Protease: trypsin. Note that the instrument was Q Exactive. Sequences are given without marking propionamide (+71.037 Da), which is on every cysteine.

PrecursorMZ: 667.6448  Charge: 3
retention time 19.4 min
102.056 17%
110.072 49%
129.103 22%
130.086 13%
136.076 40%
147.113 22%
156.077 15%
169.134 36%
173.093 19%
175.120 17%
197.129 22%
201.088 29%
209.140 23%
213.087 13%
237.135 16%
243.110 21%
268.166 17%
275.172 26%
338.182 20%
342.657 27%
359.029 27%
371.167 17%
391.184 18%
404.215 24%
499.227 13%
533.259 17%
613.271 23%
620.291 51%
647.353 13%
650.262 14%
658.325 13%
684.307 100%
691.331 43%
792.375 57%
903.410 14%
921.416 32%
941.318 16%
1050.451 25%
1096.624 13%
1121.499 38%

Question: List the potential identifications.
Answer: NQQQNAPVAEETASEEGAK
Est. probability: 0.99

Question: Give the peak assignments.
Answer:
mz,ion
102.06,Imm-E
129.10,y1-H2O
130.09,y1-NH3
147.11,y1
169.13,internal-PV-CO
173.09,internal-TA
197.13,internal-PV
201.09,internal-AE
243.11,b2
268.17,internal-APV
275.17,y3
371.17,b3
404.22,y4
499.23,b4
533.26,y5
613.27,b5
620.29,y6
684.31,b6
691.33,y7
792.38,y8
903.41,y9-H2O
921.42,y9
1121.50,y11

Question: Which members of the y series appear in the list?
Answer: y1, y3, y4, y5, y6, y7, y8, y9 and y11.

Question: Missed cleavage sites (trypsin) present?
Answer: The peptide contains none.

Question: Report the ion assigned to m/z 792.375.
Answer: Assignment for m/z 792.375: y8, i.e. the last 8 residues (TASEEGAK), charge 1+.

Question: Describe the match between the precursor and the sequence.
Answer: From the calculated m/z, 667.6434, an error of +2.1 ppm follows.